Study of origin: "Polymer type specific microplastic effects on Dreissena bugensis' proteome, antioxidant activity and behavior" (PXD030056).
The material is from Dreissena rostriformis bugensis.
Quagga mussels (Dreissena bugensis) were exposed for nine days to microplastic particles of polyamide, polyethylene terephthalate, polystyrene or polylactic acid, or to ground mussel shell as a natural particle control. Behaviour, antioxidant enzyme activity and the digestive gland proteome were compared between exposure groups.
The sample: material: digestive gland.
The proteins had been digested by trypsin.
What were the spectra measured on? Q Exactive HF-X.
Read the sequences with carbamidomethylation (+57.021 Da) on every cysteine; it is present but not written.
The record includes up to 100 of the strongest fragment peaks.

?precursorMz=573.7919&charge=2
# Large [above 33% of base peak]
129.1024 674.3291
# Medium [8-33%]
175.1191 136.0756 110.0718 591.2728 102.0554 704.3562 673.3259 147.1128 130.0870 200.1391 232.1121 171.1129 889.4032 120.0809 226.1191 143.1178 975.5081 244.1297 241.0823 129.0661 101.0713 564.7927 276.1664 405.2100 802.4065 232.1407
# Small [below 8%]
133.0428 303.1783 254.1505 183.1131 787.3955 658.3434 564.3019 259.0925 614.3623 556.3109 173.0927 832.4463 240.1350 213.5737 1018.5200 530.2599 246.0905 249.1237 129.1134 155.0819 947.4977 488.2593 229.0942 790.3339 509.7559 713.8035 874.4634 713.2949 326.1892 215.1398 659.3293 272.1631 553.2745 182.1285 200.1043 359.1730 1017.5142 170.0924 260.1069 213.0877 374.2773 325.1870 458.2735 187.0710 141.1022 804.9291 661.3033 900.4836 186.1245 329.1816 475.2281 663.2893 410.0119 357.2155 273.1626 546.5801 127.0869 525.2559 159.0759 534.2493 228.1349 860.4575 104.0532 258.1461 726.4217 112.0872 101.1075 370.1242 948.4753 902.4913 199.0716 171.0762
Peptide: GAADKLADETR
Estimated probability: 99%
Elemental formula: C46H79N15O19; Precursor error: +1.4 ppm; Share of listed intensity explained: 21%; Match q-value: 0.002; Protein match: Thioredoxin domain-containing protein (DPMN_031692, A0A9D4M3L0); Measured neutral mass: 1145.569 Da; Specificity: one end was not made by the enzyme; Order not shown by the fragments: G1-A2, A7-D8
Ion assignments:
175.1191	y1
591.2728	y5
102.0554	immonium E
704.3562	y6
129.0661	b2
101.0713	a2
564.7927	prec-18(2+)
276.1664	y2
405.2100	y3
556.3109	b6
832.4463	y7
1018.5200	y9
129.1134	immonium R
509.7559	y9(2+)
200.1043	b3
112.0872	immonium R-17
101.1075	immonium K